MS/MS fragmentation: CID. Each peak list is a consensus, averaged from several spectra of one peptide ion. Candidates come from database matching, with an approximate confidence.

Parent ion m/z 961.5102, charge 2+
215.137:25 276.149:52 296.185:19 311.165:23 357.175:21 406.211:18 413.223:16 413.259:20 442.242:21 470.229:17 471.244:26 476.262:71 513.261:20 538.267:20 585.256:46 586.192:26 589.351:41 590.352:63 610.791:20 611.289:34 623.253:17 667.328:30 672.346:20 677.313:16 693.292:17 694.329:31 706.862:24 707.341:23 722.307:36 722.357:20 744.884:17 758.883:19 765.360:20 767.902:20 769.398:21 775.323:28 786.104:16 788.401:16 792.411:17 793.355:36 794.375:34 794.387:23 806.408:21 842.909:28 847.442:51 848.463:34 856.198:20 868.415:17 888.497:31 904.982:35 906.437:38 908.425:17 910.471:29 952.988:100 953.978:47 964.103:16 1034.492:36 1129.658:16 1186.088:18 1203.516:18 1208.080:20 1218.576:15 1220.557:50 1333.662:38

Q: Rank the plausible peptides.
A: NNQLDHALQWLLSLEK
Confidence: very strong

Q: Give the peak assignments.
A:
276.149 y2
357.175 int(QLD)
442.242 a4
470.229 b4
476.262 y4
585.256 b5
589.351 y5
610.791 b10²⁺
667.328 b11²⁺
694.329 a6
722.307 b6
758.883 b13-NH3²⁺
765.360 a7
775.323 b7-H2O
793.355 b7
847.442 y14²⁺
888.497 y7
906.437 b8
952.988 precursor-NH3²⁺
1034.492 b9
1129.658 y9
1203.516 b10-NH3
1220.557 b10
1333.662 b11

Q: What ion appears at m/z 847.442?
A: The identity of the m/z 847.442 peak is y14²⁺: the last 14 residues (QLDHALQWLLSLEK), charge 2+.

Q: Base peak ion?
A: For m/z 952.988, the assignment is precursor-NH3²⁺: the whole peptide after loss of ammonia.

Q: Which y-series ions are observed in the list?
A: y2, y4, y5, y7, y9 and y14.